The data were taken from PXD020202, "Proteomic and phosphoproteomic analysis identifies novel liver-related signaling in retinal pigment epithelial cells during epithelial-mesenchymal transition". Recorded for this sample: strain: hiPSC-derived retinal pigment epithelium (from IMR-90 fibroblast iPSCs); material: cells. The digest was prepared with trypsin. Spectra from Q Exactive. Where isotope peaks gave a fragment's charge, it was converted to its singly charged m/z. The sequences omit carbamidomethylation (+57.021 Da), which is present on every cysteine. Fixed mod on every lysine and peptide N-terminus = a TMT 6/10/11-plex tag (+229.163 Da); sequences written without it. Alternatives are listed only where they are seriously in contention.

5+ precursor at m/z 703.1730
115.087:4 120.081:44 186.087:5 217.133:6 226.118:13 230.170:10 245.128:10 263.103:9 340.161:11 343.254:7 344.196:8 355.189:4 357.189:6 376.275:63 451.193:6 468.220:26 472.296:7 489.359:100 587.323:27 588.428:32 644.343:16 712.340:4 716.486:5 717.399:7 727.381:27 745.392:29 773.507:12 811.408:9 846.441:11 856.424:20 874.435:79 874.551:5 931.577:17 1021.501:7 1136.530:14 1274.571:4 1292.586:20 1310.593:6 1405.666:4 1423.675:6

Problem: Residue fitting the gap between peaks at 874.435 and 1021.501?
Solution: Here the gap is 147.066, a match for phenylalanine (F) with its residue mass of 147.068.

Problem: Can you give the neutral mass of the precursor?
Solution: Multiplying (m/z − 1.00728) by 5 gives a neutral mass of 3510.829 Da.

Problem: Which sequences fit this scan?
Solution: LEDGTEFDSSLPQNQPFVFSLGTGQVIK
Match confidence: very strong, 99%
Also possible: none

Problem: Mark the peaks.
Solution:
489.359,y2
874.435,b6
376.275,y1
120.081,immonium F
588.428,y3
745.392,b5
727.381,b5-18
587.323,b3
468.220,int PQNQ
1292.586,b10-18
856.424,b6-18
931.577,y7
644.343,b4
1136.530,b8
226.118,int PQ
773.507,y5
340.161,int PQN
846.441,a6
230.170,intact tag
245.128,int PF
263.103,int FD
344.196,int PFV
1021.501,b7
343.254,b1
717.399,a5
472.296,b2
1423.675,b11
217.133,int PF-28
1310.593,b10
186.087,int GQ
716.486,y4
874.551,y6
1405.666,b11-18
712.340,int PQNQPF

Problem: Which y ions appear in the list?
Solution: y1, y2, y3, y4, y5, y6 and y7.

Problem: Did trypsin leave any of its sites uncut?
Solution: It has none.

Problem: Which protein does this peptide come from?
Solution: Peptidyl-prolyl cis-trans isomerase FKBP2 (FKBP2, P26885), residues 60 to 87.